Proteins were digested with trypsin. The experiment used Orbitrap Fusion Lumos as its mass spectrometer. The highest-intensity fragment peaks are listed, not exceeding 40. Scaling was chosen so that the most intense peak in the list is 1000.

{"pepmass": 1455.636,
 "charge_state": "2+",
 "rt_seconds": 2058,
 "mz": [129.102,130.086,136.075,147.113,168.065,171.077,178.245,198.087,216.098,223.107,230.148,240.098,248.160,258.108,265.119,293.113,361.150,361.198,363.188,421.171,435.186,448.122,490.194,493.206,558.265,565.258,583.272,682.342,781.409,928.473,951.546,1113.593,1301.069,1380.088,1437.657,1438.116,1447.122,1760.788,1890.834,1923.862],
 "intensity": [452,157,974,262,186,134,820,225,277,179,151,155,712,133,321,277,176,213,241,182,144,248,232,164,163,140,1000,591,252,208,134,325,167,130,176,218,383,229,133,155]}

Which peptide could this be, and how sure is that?
1. YEQSYNTTYSENSDDGKFVVGYDTK (prob. 99%)

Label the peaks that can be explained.
129.102 y1-18; 130.086 y1-17; 136.075 imm. Y; 147.113 y1; 198.087 internal QS-18; 216.098 internal QS; 230.148 y2-18; 240.098 internal EQ-18; 248.160 y2; 258.108 internal EQ; 265.119 a2; 293.113 b2; 363.188 y3; 421.171 b3; 435.186 internal VGYD; 490.194 b4-18; 493.206 internal QSYN; 565.258 y5-18; 583.272 y5; 682.342 y6; 781.409 y7; 928.473 y8; 1113.593 y10; 1301.069 y23-17(2+); 1447.122 precursor-17(2+); 1760.788 y16; 1923.862 y17

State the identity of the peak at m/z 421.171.
m/z 421.171: b3, the first 3 residues (YEQ), charge 1+.